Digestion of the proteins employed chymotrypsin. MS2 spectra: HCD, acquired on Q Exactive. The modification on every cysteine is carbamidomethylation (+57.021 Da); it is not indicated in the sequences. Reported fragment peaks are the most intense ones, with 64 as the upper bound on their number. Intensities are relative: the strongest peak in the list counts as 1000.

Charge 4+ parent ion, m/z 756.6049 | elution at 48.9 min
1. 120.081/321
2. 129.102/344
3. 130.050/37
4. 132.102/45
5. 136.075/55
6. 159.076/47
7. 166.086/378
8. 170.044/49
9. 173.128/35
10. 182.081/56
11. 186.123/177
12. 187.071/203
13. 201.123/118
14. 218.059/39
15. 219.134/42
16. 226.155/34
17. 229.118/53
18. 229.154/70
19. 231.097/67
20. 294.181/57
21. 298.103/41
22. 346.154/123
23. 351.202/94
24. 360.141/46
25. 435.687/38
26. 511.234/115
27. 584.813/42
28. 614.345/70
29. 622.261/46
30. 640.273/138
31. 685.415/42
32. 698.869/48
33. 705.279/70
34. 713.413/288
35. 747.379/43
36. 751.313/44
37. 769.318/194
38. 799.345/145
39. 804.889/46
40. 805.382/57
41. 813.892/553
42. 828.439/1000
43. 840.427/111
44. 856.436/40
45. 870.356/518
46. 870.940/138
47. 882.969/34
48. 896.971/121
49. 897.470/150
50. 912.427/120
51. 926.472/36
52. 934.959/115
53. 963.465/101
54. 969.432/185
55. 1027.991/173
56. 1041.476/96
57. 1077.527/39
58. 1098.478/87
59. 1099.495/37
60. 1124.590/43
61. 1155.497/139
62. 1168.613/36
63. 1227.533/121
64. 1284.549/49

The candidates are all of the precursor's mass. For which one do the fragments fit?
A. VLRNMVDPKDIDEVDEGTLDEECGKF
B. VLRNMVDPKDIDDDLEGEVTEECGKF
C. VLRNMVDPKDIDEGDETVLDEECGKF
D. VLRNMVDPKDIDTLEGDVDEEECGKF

Answer: B (VLRNMVDPKDIDDDLEGEVTEECGKF). Looking at matched b and y ions, we get 17 for A, 23 for B, 13 for C and 13 for D.

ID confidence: almost certain, 99%
Interpreted peaks: Imm-F = 120.081, internal EG-CO = 159.076, y1 = 166.086, internal VT-CO = 173.128, internal GK = 186.123, internal EG = 187.071, internal VT = 201.123, internal CG = 218.059, internal PK = 226.155, internal DI = 229.118, internal TE = 231.097, y2 = 294.181, internal CGK = 346.154, y3 = 351.202, internal TEE = 360.141, y7++ = 435.687, y4 = 511.234, b10++ = 584.813, b5 = 614.345, y5-H2O = 622.261, y5 = 640.273, a6 = 685.415, b12++ = 698.869, b6 = 713.413, b13-H2O++ = 747.379, y6-H2O = 751.313, y6 = 769.318, b14-H2O++ = 804.889, b14-NH3++ = 805.382, b14++ = 813.892, b7 = 828.439, y7 = 870.356, b16++ = 934.959, b17++ = 963.465, y8 = 969.432, b18++ = 1027.991, b19++ = 1077.527, y9 = 1098.478, y10 = 1155.497, b10 = 1168.613, y11 = 1284.549